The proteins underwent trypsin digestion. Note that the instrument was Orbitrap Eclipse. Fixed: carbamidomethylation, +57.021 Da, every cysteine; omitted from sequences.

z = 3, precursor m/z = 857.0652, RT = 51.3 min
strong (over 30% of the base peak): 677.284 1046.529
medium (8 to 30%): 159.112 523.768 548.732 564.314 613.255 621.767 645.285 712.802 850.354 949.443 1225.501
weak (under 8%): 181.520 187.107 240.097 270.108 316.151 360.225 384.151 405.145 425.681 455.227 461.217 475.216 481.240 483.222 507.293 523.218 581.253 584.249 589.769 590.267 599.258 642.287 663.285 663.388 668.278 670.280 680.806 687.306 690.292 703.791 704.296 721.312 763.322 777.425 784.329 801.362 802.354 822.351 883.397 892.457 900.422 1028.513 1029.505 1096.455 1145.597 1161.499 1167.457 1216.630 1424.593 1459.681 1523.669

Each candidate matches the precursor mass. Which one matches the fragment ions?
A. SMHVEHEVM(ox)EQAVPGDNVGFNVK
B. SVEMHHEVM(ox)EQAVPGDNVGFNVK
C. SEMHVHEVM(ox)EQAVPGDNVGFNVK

(B)

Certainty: near certain
What each peak is: 159.112 = a2; 187.107 = b2; 270.108 = PGD internal; 316.151 = b3; 360.225 = y3; 384.151 = PGDN internal; 405.145 = M(ox)EQ internal; 425.681 = b7++; 475.216 = b8++; 483.222 = PGDNV internal; 507.293 = y4; 523.768 = y10++; 548.732 = b9++; 564.314 = y5; 584.249 = b5; 613.255 = b10++; 663.388 = y6; 668.278 = b11-H2O++; 677.284 = b11++; 703.791 = b12-H2O++; 704.296 = b12-NH3++; 712.802 = b12++; 721.312 = b6; 777.425 = y7; 802.354 = b14-NH3++; 850.354 = b7; 892.457 = y8; 1028.513 = y10-H2O; 1029.505 = y10-NH3; 1046.529 = y10; 1096.455 = b9; 1145.597 = y11; 1161.499 = b10-CH4SO; 1216.630 = y12; 1225.501 = b10; 1424.593 = b12; 1523.669 = b13